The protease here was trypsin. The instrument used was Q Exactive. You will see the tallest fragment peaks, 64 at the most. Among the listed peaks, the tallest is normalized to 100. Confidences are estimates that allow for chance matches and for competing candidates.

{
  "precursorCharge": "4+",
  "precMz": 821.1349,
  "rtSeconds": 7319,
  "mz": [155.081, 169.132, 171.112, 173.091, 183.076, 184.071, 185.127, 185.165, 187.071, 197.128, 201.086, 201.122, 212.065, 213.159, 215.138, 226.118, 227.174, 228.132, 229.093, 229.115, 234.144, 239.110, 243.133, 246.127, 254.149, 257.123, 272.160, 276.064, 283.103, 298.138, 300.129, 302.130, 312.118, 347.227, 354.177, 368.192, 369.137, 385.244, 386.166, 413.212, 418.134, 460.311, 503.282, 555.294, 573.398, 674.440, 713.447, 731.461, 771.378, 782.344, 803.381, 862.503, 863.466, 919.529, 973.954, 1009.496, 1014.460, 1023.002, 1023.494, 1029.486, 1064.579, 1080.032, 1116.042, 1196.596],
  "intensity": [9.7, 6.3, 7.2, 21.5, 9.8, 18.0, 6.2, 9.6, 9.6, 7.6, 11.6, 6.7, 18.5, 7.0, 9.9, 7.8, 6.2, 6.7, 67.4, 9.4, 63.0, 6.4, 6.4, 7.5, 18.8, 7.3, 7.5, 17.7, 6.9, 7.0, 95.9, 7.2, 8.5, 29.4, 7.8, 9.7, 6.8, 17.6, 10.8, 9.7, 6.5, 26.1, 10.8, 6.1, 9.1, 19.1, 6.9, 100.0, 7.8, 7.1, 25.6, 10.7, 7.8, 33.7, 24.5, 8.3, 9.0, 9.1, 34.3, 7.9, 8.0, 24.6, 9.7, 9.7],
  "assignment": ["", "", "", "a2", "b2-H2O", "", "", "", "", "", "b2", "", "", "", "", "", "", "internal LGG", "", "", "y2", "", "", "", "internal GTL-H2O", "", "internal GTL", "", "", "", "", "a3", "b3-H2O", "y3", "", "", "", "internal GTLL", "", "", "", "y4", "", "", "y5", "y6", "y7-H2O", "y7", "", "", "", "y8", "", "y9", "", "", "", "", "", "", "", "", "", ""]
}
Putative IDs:
#1 EAESC(cam)DC(cam)LQGFQISHSLGGGTGAGMGTLLISK	0.90
Modified residues: carbamidomethylation on C5 and carbamidomethylation on C7
Calculated mass: 3280.5162 Da
Matched intensity: 39%
Backbone bonds with an ion: 9 of 31
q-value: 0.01